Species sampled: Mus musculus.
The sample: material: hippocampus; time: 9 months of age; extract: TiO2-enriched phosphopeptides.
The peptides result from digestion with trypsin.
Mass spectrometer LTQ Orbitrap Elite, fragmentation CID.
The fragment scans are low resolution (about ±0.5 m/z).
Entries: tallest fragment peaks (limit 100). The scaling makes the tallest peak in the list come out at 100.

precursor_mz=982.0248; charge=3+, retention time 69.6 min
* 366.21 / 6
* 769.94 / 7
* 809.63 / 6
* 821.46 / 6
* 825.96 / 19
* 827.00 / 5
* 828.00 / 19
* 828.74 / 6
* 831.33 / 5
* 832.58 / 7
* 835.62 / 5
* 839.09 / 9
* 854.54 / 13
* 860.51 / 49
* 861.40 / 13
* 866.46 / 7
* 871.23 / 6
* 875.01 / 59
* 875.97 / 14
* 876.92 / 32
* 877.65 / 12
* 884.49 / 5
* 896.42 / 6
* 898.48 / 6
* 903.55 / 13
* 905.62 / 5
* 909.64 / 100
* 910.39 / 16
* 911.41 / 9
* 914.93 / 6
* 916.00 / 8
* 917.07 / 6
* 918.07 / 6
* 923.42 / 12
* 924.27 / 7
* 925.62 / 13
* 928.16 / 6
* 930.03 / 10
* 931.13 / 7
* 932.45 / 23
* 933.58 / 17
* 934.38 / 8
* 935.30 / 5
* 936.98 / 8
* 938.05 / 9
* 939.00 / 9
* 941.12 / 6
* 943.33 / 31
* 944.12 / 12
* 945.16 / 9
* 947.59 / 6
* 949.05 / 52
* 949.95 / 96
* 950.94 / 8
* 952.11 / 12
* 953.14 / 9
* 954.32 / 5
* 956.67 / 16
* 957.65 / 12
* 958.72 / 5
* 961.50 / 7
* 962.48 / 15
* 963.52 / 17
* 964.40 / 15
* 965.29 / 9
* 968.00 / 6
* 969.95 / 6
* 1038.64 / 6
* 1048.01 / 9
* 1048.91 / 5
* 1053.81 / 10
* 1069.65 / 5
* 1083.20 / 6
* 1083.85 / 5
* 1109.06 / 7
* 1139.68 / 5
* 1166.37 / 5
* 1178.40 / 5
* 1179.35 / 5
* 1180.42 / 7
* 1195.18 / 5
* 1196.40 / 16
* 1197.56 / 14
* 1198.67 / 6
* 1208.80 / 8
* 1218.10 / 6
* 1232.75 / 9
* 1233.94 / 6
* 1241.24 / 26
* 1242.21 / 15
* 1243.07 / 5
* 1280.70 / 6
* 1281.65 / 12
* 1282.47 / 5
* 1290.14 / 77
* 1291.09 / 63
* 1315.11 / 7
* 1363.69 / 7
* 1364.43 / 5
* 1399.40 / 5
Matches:
#1 SMFPSC[Carbamidomethyl]EGTAQPLDNS[Phospho]MGDS[Phospho]DC[Carbamidomethyl]LHK (0.98)
Elemental formula: C112H176N32O49P2S4; Mass error: -3.3 ppm; Matched intensity: 38%; Cleavages seen: 5 of 24; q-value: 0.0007; From protein: Cannabinoid receptor 1 (Cnr1, P47746); Residues: 411-435; Protein's organism: Mus musculus; Observed mass: 2943.053 Da
Fragment matches: y23(3+) (909.64); y22(2+) (1290.14); y14(2+) (875.01); precursor-98(3+) (949.05); y22(3+) (860.51); y23-98(3+) (876.92); y22-98(2+) or y21(2+) (1241.24); y21(3+) or y22-98(3+) (828.00); b11 (1196.40); b11 13C (1197.56); y16-98(2+) (925.62); y15-18(2+) (930.03); y18(2+) or b19(2+) (1053.81); y6 or b7 (839.09); y12(2+) (769.94); y23(2+) (1363.69); b3 (366.21); b8 (896.42)